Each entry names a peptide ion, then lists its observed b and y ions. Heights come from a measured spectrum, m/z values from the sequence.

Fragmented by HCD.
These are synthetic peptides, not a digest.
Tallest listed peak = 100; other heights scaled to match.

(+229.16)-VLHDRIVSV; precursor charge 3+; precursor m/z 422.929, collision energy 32
118.086  27 <y1>
205.118  28 <y2>
290.194  6 <b3(2+)>
329.239  29 <b1>
347.708  5 <b4(2+)>
413.233  5 <y7(2+)>
425.758  100 <b5(2+)>
442.323  43 <b2>
482.301  47 <b6(2+)>
531.835  46 <b7(2+)>
573.372  6 <y5>
575.351  32 <b8(2+)>
579.382  2 <b3>
688.399  22 <y6>
694.409  10 <b4>
825.458  3 <y7>

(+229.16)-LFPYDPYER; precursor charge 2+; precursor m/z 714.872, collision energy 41
175.119  31 <y1>
304.162  5 <y2>
343.254  43 <b1>
467.225  2 <y3>
490.323  26 <b2>
564.278  100 <y4>
587.375  1 <b3>
750.439  3 <b4>
865.466  16 <b5>
939.421  4 <y7>
1086.489  2 <y8>

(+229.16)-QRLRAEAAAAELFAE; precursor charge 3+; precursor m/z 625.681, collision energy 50
120.081  100 <F immonium>
148.060  33 <y1>
219.098  12 <y2>
358.229  3 <b1>
392.261  3 <b4(2+)>
427.780  1 <b5(2+)>
492.301  10 <b6(2+)>
514.330  4 <b2>
527.820  7 <b7(2+)>
563.338  16 <b8(2+)>
598.857  18 <b9(2+)>
627.414  1 <b3>
634.375  9 <b10(2+)>
698.897  8 <b11(2+)>

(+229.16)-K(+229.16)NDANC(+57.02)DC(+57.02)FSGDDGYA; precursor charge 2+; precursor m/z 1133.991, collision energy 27
253.118  1 <y2>
587.428  6 <b1>
597.215  2 <y6>
684.247  6 <y7>
701.471  3 <b2>
718.837  9 <b8(2+)>
792.371  17 <b9(2+)>
816.498  30 <b3>
831.316  4 <y8>
835.887  23 <b10(2+)>
864.398  7 <b11(2+)>
887.535  5 <b4>
921.911  51 <b12(2+)>
979.425  100 <b13(2+)>
991.346  7 <y9>
1001.578  5 <b5>
1007.935  39 <b14(2+)>
1089.467  47 <b15(2+)>
1161.609  2 <b6>
1276.636  15 <b7>
1436.666  2 <b8>
1451.484  2 <y13>
1583.735  3 <b9>

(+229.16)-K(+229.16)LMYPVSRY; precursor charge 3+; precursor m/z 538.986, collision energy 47
182.081  10 <y1>
294.218  32 <b1(2+)>
338.182  6 <y2>
350.760  44 <b2(2+)>
416.280  100 <b3(2+)>
425.214  7 <y3>
497.812  42 <b4(2+)>
587.428  11 <b1>
621.336  35 <y5>
700.512  14 <b2>
784.399  12 <y6>
831.553  10 <b3>
915.439  10 <y7>
1028.523  11 <y8>